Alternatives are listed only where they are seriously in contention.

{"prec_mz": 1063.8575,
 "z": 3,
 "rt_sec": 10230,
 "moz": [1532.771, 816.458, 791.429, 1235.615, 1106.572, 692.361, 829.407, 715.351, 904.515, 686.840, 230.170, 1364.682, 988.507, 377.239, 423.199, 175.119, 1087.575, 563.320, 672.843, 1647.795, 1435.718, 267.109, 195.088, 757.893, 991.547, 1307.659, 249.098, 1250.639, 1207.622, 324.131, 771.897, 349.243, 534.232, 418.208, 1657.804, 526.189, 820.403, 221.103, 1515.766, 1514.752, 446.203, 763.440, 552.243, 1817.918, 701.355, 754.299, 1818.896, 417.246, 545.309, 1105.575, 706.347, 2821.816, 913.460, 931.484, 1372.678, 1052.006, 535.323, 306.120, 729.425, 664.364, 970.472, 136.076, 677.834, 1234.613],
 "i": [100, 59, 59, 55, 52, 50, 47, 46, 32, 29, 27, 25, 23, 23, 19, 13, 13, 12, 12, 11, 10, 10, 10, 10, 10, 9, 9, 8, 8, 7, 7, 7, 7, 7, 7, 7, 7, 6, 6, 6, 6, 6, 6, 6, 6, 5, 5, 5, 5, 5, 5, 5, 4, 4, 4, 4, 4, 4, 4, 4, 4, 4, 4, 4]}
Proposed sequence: (+229.16)-FWEVISDEHGIDPAGGYVGDSALQLER
Confidence: secure, 99%
Molecular formula: C140[13C]4H214N35[15N]O46; Error: -3.5 ppm; Matched intensity: 92%; Backbone bonds with an ion: 24 of 26; Organism: Homo sapiens
Fragment ions: 175.12 y(1)+; 417.25 y(3)+; 545.31 y(4)+; 729.43 y(6)+; 816.46 y(7)+; 931.48 y(8)+; 988.51 y(9)+; 1087.58 y(10)+; 1250.64 y(11)+; 1307.66 y(12)+; 1364.68 y(13)+; 1435.72 y(14)+; 1532.77 y(15)+; 1647.80 y(16)+; 1817.92 y(18)+; 377.24 b(1)+; 563.32 b(2)+; 692.36 b(3)+; 791.43 b(4)+; 904.52 b(5)+; 991.55 b(6)+; 1106.57 b(7)+; 1235.62 b(8)+; 1372.68 b(9)+; 686.84 b(9)++; 715.35 b(10)++; 771.90 b(11)++; 1657.80 b(12)+; 829.41 b(12)++; 913.46 b(14)++; 970.47 b(16)++; 1052.01 b(17)++; 1514.75 y(15)-H2O+; 677.83 b(9)-H2O++; 706.35 b(10)-H2O++; 820.40 b(12)-H2O++; 349.24 a(1)+; 535.32 a(2)+; 664.36 a(3)+; 763.44 a(4)+; 1207.62 a(8)+; 195.09 internal HG; 249.10 internal EH-H2O; 267.11 internal EH; 306.12 internal EHG-H2O; 324.13 internal EHG; 423.20 internal HGID; 446.20 internal PAGGY; 136.08 immonium Y; 230.17 tag ion; 1515.77 y(15)-H2O+ isotope

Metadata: Sampled organism(s): Homo sapiens. The sample: material: lung tissue; clinical group: never-smoker lung adenocarcinoma without EGFR or ALK alteration; extract: tryptic peptides, high-pH reversed-phase fraction, global proteome; fraction: 9. Peptides were produced with trypsin as the protease. Data were collected with HCD fragmentation on Q Exactive.